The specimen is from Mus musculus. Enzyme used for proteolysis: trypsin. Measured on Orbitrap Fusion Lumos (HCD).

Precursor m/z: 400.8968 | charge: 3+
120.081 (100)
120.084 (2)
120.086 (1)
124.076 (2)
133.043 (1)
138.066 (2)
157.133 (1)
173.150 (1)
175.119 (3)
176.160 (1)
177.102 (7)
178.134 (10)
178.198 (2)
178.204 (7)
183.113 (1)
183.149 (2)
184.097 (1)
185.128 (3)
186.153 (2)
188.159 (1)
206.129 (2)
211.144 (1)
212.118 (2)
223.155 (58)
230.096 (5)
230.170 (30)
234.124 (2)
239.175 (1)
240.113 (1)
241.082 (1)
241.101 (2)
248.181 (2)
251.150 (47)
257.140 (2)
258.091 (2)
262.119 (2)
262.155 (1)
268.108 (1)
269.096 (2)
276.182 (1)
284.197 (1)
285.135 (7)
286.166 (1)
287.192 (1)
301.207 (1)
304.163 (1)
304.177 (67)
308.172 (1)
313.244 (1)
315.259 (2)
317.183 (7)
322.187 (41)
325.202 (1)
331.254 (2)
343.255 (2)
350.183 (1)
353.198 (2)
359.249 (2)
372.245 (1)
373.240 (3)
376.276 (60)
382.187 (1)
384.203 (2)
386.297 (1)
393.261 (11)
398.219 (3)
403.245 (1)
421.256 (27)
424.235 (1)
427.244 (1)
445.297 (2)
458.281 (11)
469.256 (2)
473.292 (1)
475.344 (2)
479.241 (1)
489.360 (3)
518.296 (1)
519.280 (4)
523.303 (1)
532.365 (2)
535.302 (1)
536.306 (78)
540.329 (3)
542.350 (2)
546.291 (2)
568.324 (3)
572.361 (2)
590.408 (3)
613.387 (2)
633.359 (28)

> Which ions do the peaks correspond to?
y(1) (376.276), y(2) (536.306), y(3) (633.359), y(3)++ (317.183), b(2) (251.150), b(3) (322.187), b(4) (421.256), b(5) (568.324), y(1)-NH3 (359.249), y(2)-H2O (518.296), y(2)-NH3 (519.280), b(3)-H2O (304.177), b(4)-H2O (403.245), a(2) (223.155), a(4) (393.261), a(5) (540.329), internal IA-CO (157.133), internal IA (185.128), internal PC(cam)-CO (230.096), internal PC(cam) (258.091), internal IAV (284.197), immonium F (120.081), immonium C(cam) (133.043), intact tag (230.170)

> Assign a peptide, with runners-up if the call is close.
1. HIAVFPC(cam)K(tmt) [very strong, 99%]

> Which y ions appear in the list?
y1, y2 and y3.

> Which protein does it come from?
Eukaryotic translation initiation factor 5B (Eif5b, Q05D44), residues 1082 to 1089.

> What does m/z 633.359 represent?
The signal at m/z 633.359 corresponds to y(3), namely the last 3 residues (PCK), charge 1+.

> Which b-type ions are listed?
b2, b3, b4 and b5.